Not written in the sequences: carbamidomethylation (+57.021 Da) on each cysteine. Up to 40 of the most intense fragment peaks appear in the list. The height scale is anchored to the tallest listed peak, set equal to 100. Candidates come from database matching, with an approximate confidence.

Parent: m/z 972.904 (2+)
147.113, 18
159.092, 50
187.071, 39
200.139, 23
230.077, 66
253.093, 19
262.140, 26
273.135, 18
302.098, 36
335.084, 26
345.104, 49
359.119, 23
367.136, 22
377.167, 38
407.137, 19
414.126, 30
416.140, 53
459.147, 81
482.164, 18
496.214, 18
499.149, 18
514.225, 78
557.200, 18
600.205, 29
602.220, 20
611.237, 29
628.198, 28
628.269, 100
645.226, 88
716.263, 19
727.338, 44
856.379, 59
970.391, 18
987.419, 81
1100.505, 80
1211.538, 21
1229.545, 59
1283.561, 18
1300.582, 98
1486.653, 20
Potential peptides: {"(+43.01)-GEDNWAELMEVNHDDK": "99%"}
Matched intensity: 79%; Cleavages seen: 14 of 15; Protein match: Ankyrin repeat domain-containing protein 13A (ANKRD13A, Q8IZ07); Species: Homo sapiens; Observed mass: 1943.793 Da; Order taken from the database: G1-E2
Assignments: 147.113 [y1 +K], 262.140 [y2 +D], 377.167 [y3 +D], 514.225 [y4 +H], 628.269 [y5 +N], 727.338 [y6 +V], 856.379 [y7 +E], 987.419 [y8 +M], 1100.505 [y9 +L], 1229.545 [y10 +E], 1300.582 [y11 +A], 1486.653 [y12 +W], 230.077 [b2 +(+43.01)-GE], 345.104 [b3 +D], 459.147 [b4 +N], 645.226 [b5 +W], 716.263 [b6 +A], 496.214 [y4-H2O], 611.237 [y5-NH3], 970.391 [y8-NH3], 1211.538 [y10-H2O], 1283.561 [y11-NH3], 628.198 [b5-NH3], 253.093 [int HD], 359.119 [int EDN], 367.136 [int NHD], 482.164 [int NHDD], 159.092 [imm W]

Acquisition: Source organism: Homo sapiens. Protease for the digest: trypsin. Dissociation method: HCD.